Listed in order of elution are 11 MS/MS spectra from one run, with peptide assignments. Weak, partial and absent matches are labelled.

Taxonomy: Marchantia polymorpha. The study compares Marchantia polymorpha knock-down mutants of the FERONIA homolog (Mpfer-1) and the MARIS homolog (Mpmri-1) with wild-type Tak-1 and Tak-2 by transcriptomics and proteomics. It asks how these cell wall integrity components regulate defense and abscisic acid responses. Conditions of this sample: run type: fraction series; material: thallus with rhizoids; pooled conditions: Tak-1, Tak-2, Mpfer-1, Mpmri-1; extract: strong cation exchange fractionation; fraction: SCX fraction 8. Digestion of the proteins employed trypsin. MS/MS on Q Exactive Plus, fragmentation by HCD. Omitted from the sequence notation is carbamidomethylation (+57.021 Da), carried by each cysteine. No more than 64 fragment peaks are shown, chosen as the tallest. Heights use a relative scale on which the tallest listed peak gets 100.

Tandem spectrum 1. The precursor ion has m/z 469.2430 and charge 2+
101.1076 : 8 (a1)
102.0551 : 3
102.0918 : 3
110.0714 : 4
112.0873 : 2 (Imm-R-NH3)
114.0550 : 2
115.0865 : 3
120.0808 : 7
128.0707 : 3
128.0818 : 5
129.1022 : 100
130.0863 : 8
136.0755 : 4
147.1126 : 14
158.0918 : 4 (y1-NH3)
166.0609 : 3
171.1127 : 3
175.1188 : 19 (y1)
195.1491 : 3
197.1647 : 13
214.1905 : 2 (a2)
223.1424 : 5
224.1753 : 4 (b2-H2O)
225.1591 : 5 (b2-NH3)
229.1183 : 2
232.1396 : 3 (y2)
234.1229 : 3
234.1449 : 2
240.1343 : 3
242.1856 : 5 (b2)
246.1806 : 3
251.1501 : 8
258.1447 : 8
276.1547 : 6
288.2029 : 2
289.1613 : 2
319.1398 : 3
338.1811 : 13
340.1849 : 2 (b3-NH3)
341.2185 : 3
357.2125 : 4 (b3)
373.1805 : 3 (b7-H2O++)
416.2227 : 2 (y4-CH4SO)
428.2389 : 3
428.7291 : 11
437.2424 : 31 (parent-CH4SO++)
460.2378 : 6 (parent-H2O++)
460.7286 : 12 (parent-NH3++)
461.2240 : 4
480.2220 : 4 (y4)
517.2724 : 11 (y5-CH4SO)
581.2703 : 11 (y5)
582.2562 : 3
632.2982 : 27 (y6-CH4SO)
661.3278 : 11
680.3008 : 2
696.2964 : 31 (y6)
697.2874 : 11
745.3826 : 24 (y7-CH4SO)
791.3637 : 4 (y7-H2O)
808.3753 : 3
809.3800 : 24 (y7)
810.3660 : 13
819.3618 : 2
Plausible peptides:
1) KLDTTM[+15.9949]GR - medium
2) KIDTTM[+15.9949]GR - very low

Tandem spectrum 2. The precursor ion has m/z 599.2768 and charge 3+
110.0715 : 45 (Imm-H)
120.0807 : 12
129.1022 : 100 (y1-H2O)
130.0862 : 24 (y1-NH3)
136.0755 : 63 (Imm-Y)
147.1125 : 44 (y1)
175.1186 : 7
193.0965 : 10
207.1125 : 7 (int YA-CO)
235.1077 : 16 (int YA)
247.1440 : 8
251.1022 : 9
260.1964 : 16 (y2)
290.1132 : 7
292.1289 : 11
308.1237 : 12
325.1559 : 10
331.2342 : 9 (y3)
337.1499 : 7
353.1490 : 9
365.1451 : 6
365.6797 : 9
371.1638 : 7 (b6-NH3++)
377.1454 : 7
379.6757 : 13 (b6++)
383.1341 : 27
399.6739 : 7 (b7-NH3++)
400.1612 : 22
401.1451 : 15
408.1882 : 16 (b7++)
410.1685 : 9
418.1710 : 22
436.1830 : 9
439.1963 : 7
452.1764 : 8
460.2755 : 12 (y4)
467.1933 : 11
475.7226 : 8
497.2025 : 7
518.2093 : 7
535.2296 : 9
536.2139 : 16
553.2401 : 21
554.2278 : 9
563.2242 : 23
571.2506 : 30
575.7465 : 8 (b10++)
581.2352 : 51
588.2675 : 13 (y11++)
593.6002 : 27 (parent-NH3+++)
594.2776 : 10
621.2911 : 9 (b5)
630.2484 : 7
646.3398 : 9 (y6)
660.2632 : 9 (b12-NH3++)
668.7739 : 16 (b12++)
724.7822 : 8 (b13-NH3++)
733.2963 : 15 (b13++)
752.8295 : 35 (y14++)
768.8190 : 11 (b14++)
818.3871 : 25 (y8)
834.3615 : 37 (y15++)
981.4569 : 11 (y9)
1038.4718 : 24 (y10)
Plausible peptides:
1) KYAEEHGYGDADEAIK - high
Modifications: none; Molecular formula: C78H114N20O29; Share of listed intensity explained: 58%; Protein match: ThiC-associated domain-containing protein (AXG93_1278s1140, A0A176WS42); Protein positions: 589-604; Order taken from the database: A3-E5, G9-D10, A11-D12

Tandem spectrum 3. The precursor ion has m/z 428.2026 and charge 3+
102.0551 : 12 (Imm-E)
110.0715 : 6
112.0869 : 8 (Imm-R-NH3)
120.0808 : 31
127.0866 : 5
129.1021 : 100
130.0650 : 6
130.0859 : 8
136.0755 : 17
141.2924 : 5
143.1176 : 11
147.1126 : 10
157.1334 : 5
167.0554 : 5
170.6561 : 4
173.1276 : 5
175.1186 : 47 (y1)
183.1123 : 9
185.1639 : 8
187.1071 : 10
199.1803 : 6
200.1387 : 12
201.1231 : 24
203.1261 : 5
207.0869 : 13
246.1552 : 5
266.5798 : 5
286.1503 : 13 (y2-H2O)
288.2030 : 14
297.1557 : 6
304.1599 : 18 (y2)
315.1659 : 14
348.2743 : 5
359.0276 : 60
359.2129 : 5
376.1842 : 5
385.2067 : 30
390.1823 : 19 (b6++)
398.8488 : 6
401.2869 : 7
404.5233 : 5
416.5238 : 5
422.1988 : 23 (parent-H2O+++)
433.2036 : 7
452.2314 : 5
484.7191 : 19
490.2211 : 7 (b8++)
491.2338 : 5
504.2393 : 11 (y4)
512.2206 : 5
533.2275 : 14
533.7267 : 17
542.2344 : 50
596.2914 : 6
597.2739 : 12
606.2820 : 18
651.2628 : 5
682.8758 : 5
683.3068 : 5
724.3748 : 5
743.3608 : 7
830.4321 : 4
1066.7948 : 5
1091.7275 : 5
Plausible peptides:
1) QMMLKM[+15.9949]EAER - fairly high
Modifications: oxidation on M6; Molecular formula: C51H91N15O17S3; Share of listed intensity explained: 19%; Protein match: Cilia- and flagella-associated protein 45 (Mp_3g03200, A0AAF6AWY7); Protein positions: 167-176; Order taken from the database: Q1-M6, E7-A8

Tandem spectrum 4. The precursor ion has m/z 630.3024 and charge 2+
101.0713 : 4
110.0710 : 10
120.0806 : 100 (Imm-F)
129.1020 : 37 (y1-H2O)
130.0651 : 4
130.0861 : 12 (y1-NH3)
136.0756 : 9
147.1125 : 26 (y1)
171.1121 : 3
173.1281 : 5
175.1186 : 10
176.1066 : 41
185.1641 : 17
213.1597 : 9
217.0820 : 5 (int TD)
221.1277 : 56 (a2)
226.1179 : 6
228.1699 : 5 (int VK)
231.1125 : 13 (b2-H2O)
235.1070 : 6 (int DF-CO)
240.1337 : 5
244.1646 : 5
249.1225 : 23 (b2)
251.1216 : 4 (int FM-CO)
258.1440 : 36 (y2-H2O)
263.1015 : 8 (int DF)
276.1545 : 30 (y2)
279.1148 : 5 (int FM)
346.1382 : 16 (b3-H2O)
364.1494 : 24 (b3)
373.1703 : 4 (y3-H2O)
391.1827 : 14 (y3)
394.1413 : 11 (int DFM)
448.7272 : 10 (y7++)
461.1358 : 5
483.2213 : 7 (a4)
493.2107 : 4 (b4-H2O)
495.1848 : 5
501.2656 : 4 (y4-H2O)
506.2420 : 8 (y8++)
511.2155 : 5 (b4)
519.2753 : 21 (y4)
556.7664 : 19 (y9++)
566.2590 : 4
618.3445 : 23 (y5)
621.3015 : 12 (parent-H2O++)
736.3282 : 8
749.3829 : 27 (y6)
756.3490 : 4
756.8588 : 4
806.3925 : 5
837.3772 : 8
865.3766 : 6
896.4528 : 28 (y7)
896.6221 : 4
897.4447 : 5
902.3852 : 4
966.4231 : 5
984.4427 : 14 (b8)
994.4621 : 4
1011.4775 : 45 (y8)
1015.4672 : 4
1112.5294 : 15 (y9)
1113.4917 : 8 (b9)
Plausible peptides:
1) FTDFMVKDEK - high
Modifications: none; Molecular formula: C57H86N12O18S; Share of listed intensity explained: 77%; Protein match: glycine--tRNA ligase (AXG93_2852s1130, A0A176WKK4); Protein positions: 158-167; Order taken from the database: none

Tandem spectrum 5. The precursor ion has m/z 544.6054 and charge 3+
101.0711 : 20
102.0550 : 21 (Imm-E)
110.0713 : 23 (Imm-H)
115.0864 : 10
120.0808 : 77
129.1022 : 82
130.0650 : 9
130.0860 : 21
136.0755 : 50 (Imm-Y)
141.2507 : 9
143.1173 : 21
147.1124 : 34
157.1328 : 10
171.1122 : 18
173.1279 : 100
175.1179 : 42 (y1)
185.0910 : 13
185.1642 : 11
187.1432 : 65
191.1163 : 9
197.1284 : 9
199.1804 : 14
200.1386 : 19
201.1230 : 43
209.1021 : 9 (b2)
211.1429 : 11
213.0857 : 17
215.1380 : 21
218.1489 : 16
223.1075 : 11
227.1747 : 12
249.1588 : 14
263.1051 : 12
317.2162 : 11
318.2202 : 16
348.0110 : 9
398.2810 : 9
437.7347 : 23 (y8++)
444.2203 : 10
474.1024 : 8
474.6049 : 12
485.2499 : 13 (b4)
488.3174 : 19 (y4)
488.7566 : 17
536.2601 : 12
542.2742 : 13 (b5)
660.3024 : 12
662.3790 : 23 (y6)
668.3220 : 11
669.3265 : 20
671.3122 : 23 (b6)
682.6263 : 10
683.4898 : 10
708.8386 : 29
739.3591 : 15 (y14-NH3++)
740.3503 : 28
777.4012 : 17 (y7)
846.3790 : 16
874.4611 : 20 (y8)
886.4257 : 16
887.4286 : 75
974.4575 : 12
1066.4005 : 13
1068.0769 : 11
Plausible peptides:
1) HAYLGESPDSSSIIR - high
Modifications: none; Molecular formula: C70H110N20O25; Share of listed intensity explained: 22%; Protein match: RRM domain-containing protein (AXG93_4324s1470, A0A176W012); Protein positions: 722-736; Order taken from the database: H1-A2, Y3-L4, S12-I14

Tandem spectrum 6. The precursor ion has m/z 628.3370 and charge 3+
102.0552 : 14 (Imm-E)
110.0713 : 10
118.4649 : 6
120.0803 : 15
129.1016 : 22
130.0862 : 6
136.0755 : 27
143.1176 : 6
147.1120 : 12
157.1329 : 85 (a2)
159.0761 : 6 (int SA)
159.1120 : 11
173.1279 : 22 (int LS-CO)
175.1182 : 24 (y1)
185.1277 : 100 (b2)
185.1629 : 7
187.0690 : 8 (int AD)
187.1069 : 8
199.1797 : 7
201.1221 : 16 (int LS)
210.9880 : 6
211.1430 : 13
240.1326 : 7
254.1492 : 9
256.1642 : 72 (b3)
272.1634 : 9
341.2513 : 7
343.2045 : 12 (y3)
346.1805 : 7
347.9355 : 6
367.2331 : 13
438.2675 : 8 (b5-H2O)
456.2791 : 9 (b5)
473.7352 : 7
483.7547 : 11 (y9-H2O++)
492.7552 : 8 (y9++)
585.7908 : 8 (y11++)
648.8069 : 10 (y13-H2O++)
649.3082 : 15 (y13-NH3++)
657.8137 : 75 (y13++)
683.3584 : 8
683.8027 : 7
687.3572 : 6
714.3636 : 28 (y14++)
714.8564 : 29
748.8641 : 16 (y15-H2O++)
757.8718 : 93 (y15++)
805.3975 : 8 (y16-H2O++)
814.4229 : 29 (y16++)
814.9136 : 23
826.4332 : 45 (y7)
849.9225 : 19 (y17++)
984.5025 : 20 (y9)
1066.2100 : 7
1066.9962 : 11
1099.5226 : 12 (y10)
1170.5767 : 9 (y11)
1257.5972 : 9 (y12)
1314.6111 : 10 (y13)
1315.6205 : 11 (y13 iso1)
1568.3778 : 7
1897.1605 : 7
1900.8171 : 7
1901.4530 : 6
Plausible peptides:
1) ALALSLGSADGTPKEEAPR - high
Modifications: none; Molecular formula: C80H135N23O29; Share of listed intensity explained: 70%; Order taken from the database: A1-L2, G11-T12, P13-E16, A17-P18

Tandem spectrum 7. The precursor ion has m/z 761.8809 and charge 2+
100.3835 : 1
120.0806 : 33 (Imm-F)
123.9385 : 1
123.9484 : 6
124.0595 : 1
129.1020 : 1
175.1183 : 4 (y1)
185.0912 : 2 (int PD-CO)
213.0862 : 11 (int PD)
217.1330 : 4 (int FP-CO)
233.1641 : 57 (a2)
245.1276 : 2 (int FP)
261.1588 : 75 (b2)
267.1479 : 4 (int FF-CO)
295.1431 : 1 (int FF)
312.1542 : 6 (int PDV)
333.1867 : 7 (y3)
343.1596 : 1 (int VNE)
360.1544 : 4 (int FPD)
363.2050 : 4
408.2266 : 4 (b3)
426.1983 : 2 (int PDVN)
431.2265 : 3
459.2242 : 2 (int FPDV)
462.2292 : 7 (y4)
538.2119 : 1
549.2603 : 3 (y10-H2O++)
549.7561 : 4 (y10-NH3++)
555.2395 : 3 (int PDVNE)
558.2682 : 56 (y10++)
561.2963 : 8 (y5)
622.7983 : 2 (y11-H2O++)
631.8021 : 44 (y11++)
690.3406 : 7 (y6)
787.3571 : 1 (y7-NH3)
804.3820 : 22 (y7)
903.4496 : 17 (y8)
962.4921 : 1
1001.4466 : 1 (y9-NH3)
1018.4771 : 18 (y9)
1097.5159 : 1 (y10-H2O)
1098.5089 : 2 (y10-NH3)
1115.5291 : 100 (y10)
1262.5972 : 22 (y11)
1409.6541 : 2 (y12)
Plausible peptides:
1) IFFPDVNEVESAR - high
Modifications: none; Molecular formula: C69H103N17O22; Share of listed intensity explained: 97%; Order taken from the database: S11-A12

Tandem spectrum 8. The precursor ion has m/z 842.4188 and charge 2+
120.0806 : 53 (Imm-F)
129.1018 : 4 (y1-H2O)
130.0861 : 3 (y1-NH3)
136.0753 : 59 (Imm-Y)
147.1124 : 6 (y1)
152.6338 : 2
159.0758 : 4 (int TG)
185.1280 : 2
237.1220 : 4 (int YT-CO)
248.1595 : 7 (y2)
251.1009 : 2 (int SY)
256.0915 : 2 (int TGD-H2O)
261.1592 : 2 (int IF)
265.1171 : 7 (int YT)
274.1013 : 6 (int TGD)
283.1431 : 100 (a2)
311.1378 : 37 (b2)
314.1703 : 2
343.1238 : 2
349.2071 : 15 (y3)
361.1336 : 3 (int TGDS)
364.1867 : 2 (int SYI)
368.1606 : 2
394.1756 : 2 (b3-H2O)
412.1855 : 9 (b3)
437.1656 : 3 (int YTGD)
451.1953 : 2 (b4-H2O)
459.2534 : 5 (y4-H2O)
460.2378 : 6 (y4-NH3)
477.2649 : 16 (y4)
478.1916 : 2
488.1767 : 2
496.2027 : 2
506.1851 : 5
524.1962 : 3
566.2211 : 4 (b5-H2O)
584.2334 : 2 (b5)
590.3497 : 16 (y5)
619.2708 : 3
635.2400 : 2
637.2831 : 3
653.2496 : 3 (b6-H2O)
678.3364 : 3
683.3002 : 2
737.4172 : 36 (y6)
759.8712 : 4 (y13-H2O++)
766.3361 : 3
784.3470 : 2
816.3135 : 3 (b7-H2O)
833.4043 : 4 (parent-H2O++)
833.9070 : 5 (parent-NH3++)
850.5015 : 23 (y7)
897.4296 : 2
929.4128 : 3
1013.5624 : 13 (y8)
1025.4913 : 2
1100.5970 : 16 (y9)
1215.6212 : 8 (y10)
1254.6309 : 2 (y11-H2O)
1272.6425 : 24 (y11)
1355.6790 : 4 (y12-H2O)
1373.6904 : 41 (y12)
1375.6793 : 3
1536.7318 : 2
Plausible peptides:
1) FYTGDSYIFLQTTK - high
Modifications: none; Molecular formula: C80H114N16O24; Share of listed intensity explained: 91%; Protein match: Gelsolin-like domain-containing protein (Mp_7g09750, A0AAF6BXV9); Protein positions: 39-52; Order taken from the database: F1-Y2

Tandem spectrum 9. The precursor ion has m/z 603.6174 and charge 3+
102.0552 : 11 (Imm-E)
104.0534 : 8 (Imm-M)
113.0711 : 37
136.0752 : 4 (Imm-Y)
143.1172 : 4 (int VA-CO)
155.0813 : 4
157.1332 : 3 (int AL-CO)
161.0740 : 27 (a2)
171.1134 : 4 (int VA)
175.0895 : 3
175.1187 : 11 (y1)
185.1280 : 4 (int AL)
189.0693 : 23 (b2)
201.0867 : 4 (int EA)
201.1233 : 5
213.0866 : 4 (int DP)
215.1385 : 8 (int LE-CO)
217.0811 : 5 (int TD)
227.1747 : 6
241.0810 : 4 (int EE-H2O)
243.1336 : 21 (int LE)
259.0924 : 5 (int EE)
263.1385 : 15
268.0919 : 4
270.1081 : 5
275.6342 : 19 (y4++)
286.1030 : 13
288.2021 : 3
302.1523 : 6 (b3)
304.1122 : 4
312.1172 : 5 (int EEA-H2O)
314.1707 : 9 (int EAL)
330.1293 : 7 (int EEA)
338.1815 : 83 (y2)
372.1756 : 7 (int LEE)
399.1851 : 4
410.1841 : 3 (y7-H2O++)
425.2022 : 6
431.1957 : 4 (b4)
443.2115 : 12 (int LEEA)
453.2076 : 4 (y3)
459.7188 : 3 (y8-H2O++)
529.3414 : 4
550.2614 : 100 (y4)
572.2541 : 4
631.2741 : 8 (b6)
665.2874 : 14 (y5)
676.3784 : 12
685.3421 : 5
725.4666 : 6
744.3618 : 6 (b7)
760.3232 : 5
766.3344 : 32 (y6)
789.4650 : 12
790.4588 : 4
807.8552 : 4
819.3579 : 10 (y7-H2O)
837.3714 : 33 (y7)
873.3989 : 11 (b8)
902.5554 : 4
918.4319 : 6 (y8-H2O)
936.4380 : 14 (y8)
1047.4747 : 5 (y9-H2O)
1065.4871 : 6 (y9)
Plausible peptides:
1) GMLEEALEVATDPDYR - high
Modifications: none; Molecular formula: C77H121N19O29S; Share of listed intensity explained: 77%; Order taken from the database: G1-M2, E5-A6

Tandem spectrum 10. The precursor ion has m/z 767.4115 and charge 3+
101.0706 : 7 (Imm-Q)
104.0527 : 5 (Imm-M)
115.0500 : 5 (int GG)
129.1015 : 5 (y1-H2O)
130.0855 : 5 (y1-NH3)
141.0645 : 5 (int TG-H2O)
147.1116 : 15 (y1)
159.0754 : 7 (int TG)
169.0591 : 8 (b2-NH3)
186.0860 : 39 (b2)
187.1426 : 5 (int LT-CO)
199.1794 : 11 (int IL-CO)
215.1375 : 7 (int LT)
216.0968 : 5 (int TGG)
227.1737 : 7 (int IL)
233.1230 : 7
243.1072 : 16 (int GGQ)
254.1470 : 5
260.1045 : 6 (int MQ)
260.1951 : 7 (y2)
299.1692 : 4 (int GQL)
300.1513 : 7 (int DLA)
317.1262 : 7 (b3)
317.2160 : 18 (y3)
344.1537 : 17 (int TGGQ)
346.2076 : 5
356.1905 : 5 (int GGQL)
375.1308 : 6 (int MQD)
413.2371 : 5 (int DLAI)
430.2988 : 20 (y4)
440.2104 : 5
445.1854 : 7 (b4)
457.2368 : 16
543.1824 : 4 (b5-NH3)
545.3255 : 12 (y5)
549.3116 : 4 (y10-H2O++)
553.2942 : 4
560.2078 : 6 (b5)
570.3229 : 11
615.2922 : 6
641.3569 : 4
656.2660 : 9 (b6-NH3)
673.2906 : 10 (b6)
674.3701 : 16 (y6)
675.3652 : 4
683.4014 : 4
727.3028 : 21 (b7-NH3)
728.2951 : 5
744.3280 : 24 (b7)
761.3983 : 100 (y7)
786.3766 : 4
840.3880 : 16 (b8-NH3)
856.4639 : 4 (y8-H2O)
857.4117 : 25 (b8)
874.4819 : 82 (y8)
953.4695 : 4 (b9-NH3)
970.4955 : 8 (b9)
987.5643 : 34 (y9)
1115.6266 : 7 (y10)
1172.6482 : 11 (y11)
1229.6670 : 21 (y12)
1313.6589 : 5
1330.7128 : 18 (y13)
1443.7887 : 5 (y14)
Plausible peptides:
1) ANMQDLAILTGGQLISEDLGLK - high
Modifications: none; Molecular formula: C99H170N26O34S; Share of listed intensity explained: 89%; Order taken from the database: A1-N2

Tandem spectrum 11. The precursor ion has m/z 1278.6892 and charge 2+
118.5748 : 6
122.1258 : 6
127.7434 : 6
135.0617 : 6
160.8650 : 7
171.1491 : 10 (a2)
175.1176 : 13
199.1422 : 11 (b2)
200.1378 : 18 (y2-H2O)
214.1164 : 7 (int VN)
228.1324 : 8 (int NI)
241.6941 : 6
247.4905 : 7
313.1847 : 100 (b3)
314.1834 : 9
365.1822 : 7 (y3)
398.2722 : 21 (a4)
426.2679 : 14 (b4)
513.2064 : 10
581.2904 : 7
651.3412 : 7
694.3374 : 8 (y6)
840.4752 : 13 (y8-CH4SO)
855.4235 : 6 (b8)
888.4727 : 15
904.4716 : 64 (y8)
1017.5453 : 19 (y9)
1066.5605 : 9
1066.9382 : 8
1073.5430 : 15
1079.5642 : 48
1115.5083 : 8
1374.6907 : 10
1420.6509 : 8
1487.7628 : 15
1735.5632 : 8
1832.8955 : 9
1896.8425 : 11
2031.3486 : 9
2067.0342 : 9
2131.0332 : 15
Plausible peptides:
1) VVNIPNSMTILDELLPISIEM[+15.9949]AK - fairly high
Modifications: oxidation on M21; Molecular formula: C113H194N26O36S2; Share of listed intensity explained: 51%; Protein match: RmlD-like substrate binding domain-containing protein (AXG93_891s1020, A0A176VK98); Protein positions: 187-209; Order taken from the database: P5-M8, T9-L14, P16-I17, S18-E20, M21-K23